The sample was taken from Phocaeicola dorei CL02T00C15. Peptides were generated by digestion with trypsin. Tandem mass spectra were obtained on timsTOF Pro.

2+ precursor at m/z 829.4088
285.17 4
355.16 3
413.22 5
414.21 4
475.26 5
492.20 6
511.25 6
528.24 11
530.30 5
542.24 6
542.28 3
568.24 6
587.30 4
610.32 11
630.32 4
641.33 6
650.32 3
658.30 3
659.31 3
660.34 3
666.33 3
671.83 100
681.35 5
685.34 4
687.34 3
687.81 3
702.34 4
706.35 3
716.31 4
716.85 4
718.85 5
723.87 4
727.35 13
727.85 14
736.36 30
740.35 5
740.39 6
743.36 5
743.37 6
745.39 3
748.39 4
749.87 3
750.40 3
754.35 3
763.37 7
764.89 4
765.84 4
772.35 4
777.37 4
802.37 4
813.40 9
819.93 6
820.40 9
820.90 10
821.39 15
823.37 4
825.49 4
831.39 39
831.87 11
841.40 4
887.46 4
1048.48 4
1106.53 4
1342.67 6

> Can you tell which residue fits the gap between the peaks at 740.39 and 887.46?
For a gap of 147.07, the match is phenylalanine (F), with residue mass 147.07.

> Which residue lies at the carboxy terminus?
K (lysine).

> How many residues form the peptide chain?
A total of 14 residues.

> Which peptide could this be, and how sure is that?
SVEPEQTFVIDEHK, almost certain

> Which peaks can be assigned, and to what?
m/z 671.83: y11++
m/z 736.36: y12++
m/z 727.85: y12-NH3++
m/z 727.35: y12-H2O++
m/z 528.24: y4
m/z 820.90: precursor-NH3++
m/z 820.40: precursor-H2O++
m/z 740.39: y6
m/z 641.33: y5
m/z 542.24: b5
m/z 1342.67: y11
m/z 413.22: y3
m/z 475.26: internal FVID
m/z 887.46: y7
m/z 777.37: y13-NH3++
m/z 355.16: internal PEQ